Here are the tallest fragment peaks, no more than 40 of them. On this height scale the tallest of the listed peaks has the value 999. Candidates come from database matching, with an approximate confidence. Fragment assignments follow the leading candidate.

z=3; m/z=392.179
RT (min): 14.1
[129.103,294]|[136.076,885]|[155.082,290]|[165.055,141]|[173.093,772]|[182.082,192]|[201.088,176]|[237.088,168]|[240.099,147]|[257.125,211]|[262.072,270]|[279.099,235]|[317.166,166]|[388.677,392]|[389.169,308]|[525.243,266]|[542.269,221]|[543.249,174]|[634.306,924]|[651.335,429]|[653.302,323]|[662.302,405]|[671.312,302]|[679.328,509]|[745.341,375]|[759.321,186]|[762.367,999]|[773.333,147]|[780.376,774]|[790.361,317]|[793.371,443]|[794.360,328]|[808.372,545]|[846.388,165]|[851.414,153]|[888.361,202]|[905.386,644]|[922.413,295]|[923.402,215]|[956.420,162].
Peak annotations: y1 +Y 182.082 | y6 846.388 | b2 +AE 201.088 | y2-17 279.099 | y7-18 956.420 | y8-18^2 543.249 | a2 173.093 | imm. Y 136.076
Match: AEQERQHNY
Conf.: 90%
Modifications: none
Elemental formula: C48H71N17O18
Monoisotopic mass: 1173.5163 Da
Matched intensity: 20%
Bond coverage: 3 of 8
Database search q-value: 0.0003
From protein: Pre-mRNA-processing-splicing factor 8 (PRPF8, Q6P2Q9)
Protein positions: 786-794
Observed mass: 1173.515 Da
Residues whose order the peaks leave open: A1-E2, E4-N8

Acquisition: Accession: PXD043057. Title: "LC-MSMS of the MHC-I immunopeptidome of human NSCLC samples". Organism of origin: Homo sapiens. Recorded for this sample: material: lung tumor tissue; clinical group: non-small cell lung carcinoma; extract: MHC class I immunoprecipitation (W6/32), eluted peptides. Measurement was carried out with no protease digestion. Instrument of acquisition: orbitrap.